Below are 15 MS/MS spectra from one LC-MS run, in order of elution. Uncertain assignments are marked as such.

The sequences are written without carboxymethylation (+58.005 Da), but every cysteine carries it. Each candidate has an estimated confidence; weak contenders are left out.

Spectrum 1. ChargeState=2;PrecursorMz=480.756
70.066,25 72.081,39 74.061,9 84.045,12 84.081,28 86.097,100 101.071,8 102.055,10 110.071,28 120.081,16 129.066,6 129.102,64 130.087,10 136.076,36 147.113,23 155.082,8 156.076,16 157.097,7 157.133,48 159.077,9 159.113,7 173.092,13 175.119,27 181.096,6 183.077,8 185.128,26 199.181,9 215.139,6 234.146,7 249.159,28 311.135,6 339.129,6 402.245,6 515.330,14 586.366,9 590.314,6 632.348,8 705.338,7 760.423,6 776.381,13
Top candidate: EASSALQVR
Match confidence: highly likely
Peak annotations: Imm-V (72.081); Imm-E-H2O (84.045); Imm-L/I (86.097); Imm-Q (101.071); a1+ (102.055); a2+ (173.092); y1+ (175.119); b2-H2O+ (183.077); y3+ (402.245); y4+ (515.330); y5+ (586.366); y7+ (760.423)

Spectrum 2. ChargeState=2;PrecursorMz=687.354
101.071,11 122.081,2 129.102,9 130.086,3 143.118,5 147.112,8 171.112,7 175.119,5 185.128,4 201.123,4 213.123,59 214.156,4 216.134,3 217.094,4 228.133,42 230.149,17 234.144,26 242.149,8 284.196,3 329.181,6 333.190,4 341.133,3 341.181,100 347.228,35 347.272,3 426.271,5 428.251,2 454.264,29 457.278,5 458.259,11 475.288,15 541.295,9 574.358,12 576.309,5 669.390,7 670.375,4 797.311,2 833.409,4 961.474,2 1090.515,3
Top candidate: AVLEQQETAAASR
Match confidence: highly likely
Peak annotations: Imm-Q (101.071); a2+ (143.118); b2+ (171.112); y1+ (175.119); b3+ (284.196); y3+ (333.190); b5+ (541.295); y6+ (576.309); y8+ (833.409); y9+ (961.474); y10+ (1090.515)

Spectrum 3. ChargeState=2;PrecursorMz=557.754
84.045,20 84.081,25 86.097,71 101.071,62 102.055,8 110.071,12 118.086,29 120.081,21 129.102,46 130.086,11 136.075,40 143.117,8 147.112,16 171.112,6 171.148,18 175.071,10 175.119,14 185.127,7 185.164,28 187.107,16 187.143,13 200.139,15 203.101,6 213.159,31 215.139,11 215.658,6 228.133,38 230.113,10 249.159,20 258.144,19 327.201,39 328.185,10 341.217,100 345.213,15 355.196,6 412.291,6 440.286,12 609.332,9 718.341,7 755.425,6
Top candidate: DSSSESFISR
Match confidence: about even
Peak annotations: Imm-E-H2O (84.045); Imm-L/I (86.097); Imm-E (102.055); Imm-F (120.081); a2+ (175.071); y1+ (175.119); y5+ (609.332)

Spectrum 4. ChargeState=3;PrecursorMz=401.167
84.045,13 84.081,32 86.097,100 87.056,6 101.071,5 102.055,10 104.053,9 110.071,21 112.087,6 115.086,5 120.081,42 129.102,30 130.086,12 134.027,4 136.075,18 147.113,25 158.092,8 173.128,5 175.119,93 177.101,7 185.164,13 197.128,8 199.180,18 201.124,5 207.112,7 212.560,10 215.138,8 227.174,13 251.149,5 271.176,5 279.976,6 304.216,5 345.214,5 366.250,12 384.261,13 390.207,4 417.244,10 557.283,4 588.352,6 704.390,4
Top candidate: DGGFCEVCKK
Match confidence: about even
Peak annotations: Imm-E-H2O (84.045); Imm-K-NH3 (84.081); Imm-E (102.055); Imm-F (120.081); y1-H2O+ (129.102); y1-NH3+ (130.086); y1+ (147.113)

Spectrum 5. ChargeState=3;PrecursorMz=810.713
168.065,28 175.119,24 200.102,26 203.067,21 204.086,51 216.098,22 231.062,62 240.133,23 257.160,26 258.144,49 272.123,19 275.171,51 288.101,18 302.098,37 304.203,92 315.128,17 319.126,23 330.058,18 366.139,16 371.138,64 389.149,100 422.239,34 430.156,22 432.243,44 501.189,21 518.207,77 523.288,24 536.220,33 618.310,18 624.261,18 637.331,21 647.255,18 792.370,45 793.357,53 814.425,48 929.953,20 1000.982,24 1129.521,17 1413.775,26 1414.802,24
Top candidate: DDAQAAEADASKKDEAPVADGVEK
Match confidence: highly likely
Peak annotations: a2+ (203.067); b2+ (231.062); y2-H2O+ (258.144); int AAE (272.123); b3+ (302.098); int DAQ (315.128); b4+ (430.156); y4+ (432.243); b5+ (501.189); y6+ (618.310); y8+ (814.425); y18++ (929.953); y20++ (1000.982); y11+ (1129.521)

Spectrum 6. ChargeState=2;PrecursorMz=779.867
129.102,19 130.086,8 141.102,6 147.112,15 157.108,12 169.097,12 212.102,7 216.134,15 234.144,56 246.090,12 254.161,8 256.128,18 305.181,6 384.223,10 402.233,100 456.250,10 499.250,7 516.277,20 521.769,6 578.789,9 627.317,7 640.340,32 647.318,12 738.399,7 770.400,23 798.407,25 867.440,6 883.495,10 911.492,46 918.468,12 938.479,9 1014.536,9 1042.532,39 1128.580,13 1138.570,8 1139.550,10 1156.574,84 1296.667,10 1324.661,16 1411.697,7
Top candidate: CTASSLAEHQANLR
Match confidence: highly likely
Peak annotations: y1-H2O+ (157.108); y4-NH3+ (456.250); y6+ (738.399); y7+ (867.440); y8+ (938.479); y12+ (1296.667)
Further peaks fit a co-eluting peptide: RPISADSAIMNPASK, 2+, precursor 779.41. Ions: y1+ (147.112); y2+ (234.144); b2+ (254.161); y3+ (305.181); y4+ (402.233); y5+ (516.277); b6+ (640.340); y6+ (647.318); b8+ (798.407); b9+ (911.492); y9+ (918.468); b10+ (1042.532); b11+ (1156.574); b13+ (1324.661); b14+ (1411.697)

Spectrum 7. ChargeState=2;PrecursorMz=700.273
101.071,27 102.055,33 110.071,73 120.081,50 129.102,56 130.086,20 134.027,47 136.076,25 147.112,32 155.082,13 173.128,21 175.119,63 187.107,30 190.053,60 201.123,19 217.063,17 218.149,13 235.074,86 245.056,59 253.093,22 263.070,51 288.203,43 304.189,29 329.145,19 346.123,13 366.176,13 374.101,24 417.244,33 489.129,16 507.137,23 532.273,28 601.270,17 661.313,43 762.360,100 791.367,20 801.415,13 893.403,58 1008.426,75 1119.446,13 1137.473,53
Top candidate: CTEDMTEDELR
Match confidence: almost certain
Peak annotations: Imm-E (102.055); a1+ (134.027); y1+ (175.119); a2+ (235.074); b2-H2O+ (245.056); b2+ (263.070); y2+ (288.203); int TED (346.123); b3-H2O+ (374.101); y3+ (417.244); b4-H2O+ (489.129); b4+ (507.137); y4+ (532.273); y5+ (661.313); y6+ (762.360); y7+ (893.403); y8+ (1008.426); y9+ (1137.473)

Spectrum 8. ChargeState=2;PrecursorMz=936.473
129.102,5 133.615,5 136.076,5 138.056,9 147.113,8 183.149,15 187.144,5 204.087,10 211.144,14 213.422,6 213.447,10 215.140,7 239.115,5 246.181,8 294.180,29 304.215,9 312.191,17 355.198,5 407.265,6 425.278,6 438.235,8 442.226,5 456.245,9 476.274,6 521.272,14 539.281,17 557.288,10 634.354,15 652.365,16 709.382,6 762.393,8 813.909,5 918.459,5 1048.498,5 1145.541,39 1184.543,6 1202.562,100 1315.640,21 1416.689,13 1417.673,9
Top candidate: TGSPLTIGPGNDQSATEVK
Match confidence: almost certain
Peak annotations: y1-H2O+ (129.102); y1+ (147.113); int PL-CO (183.149); int LT-CO (187.144); int PL (211.144); int LT (215.140); y2+ (246.181); int PLT-H2O (294.180); int PLT (312.191); int GSPL (355.198); int PLTI (425.278); b5-H2O+ (438.235); b5+ (456.245); y4+ (476.274); b6-H2O+ (539.281); b6+ (557.288); b7-H2O+ (652.365); b8-H2O+ (709.382); y7+ (762.393); y16++ (813.909); y10+ (1048.498); y11+ (1145.541); y12-H2O+ (1184.543); y12+ (1202.562); y13+ (1315.640); y14+ (1416.689)

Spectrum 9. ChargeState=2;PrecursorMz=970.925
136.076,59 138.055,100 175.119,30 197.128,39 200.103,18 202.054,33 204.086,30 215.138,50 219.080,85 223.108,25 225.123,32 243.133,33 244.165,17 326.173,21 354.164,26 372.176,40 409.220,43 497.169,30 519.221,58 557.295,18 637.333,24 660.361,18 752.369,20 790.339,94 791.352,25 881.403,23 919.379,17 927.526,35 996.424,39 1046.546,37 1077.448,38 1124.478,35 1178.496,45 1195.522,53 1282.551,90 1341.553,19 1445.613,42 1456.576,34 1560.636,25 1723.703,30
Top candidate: EIEIDYTGTEPSSPCNK
Match confidence: almost certain
Peak annotations: Imm-Y (136.076); a2+ (215.138); b2-H2O+ (225.123); b2+ (243.133); b3-H2O+ (354.164); b3+ (372.176); y4+ (519.221); y7+ (790.339); y8+ (919.379); y10+ (1077.448); y11+ (1178.496); y12+ (1341.553); y13+ (1456.576)

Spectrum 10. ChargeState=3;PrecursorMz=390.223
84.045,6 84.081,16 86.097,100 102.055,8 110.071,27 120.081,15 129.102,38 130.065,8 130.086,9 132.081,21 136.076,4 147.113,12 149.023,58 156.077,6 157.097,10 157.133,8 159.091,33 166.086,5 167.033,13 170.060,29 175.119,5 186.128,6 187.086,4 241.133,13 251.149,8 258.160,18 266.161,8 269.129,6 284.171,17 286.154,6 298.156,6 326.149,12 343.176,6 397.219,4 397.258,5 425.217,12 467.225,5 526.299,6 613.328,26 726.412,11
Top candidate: WVGVLSELHK selected as M+1
Match confidence: highly likely
Peak annotations: Imm-E-H2O (84.045); Imm-K-NH3 (84.081); Imm-L/I (86.097); Imm-E (102.055); Imm-H (110.071); y1-H2O+ (129.102); y1-NH3+ (130.086); y1+ (147.113); int VG (157.097); Imm-W (159.091); int LH (251.149); a2+ (258.160); y2-H2O+ (266.161); y2+ (284.171); b2+ (286.154); b3+ (343.176); y3+ (397.258); int SELH (467.225); y4+ (526.299); y5+ (613.328); y6+ (726.412)

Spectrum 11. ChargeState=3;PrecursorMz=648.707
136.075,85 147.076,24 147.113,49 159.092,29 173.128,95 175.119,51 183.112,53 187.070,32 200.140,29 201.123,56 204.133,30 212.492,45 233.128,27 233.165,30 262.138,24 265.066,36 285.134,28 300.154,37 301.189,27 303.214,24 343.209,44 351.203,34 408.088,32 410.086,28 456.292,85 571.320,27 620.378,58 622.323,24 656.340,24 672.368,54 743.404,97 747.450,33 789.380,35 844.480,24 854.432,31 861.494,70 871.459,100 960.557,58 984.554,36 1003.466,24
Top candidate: VGHQLIVNVLQATDLPAR
Match confidence: almost certain
Peak annotations: y1+ (175.119); y3+ (343.209); y4+ (456.292); y5+ (571.320); y6+ (672.368); y7+ (743.404); b7+ (747.450); y8-NH3+ (854.432); b8+ (861.494); y8+ (871.459); b9+ (960.557); y9+ (984.554)

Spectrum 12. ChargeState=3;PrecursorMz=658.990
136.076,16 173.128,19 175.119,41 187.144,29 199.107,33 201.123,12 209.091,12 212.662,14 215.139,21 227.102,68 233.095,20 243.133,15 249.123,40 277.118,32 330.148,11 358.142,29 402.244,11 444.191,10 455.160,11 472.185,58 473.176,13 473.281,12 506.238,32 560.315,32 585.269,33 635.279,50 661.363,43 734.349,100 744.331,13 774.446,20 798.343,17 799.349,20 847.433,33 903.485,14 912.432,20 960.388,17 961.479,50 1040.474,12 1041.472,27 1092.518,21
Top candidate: CLHNYNGVLEITSALNR
Match confidence: highly likely
Peak annotations: Imm-Y (136.076); y1+ (175.119); y3+ (402.244); y4+ (473.281); y5+ (560.315); y6+ (661.363); y7+ (774.446); y8+ (903.485)

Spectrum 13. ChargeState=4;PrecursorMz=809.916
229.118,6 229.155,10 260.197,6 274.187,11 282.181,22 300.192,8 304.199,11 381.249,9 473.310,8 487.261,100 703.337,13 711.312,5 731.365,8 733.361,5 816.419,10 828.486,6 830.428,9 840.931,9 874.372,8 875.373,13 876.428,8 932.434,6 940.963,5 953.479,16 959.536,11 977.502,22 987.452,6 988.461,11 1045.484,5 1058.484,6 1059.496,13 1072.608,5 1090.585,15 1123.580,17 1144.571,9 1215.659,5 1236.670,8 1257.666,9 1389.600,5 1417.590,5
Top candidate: VLSVCSSNKPAIVEAGGMQALGLHLTDPSQR
Match confidence: highly likely
Peak annotations: int VE (229.118); b3-H2O+ (282.181); b3+ (300.192); b4-H2O+ (381.249); y4+ (487.261); y6+ (703.337); y7+ (816.419); y16++ (840.931); y18++ (940.963); y8+ (953.479); y10+ (1123.580); b11+ (1144.571); y11+ (1236.670); b12+ (1257.666)

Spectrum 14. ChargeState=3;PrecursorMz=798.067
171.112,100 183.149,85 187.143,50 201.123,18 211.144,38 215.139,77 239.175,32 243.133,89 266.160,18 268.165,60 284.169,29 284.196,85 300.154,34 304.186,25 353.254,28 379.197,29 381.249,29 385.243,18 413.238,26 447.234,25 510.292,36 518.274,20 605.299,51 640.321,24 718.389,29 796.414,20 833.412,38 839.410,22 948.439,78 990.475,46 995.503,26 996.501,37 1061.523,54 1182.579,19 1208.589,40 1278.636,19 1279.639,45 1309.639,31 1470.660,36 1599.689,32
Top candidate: GLLEPLGLECTFIDDISAYHK
Match confidence: highly likely
Peak annotations: b2+ (171.112); int PL-CO (183.149); int IS (201.123); int PL (211.144); int LE-CO (215.139); int LE (243.133); y2-H2O+ (266.160); int PLG (268.165); y2+ (284.169); b3+ (284.196); int GLE (300.154); int PLGL (381.249); a4+ (385.243); b4+ (413.238); y3+ (447.234); b5+ (510.292); y4+ (518.274); y5+ (605.299); y6+ (718.389); y7+ (833.412); y8+ (948.439); y17++ (990.475); y9+ (1061.523); y10+ (1208.589); y11+ (1309.639); y12+ (1470.660); y13+ (1599.689)

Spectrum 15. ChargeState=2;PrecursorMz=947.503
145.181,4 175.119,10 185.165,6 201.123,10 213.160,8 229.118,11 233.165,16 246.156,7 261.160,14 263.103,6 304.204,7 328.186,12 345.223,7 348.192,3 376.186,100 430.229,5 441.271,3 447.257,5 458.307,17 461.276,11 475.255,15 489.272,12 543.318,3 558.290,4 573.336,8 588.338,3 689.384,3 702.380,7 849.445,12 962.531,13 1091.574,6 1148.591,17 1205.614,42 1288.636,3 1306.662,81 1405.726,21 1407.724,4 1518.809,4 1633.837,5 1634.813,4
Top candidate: LFDLVRRMLEYDPAR
Match confidence: highly likely
Peak annotations: y1+ (175.119); int LV-CO (185.165); int DL-CO (201.123); int LV (213.160); int DL (229.118); a2+ (233.165); y2+ (246.156); b2+ (261.160); int FD (263.103); int DLV (328.186); a3+ (348.192); b3+ (376.186); a4+ (461.276); int FDLV (475.255); b4+ (489.272); int VRRM (543.318); b5+ (588.338); y10-H2O+ (1288.636); y10+ (1306.662); y11+ (1405.726); y12+ (1518.809); y13+ (1633.837)

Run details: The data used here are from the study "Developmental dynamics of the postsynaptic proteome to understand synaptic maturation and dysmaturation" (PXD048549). Organisms in this study: Callithrix jacchus and Mus musculus. Sample conditions: health: normal; time: adult; extract: postsynaptic density fraction. The protease used was trypsin. Tandem mass spectra were obtained on Q Exactive HF-X by means of HCD fragmentation.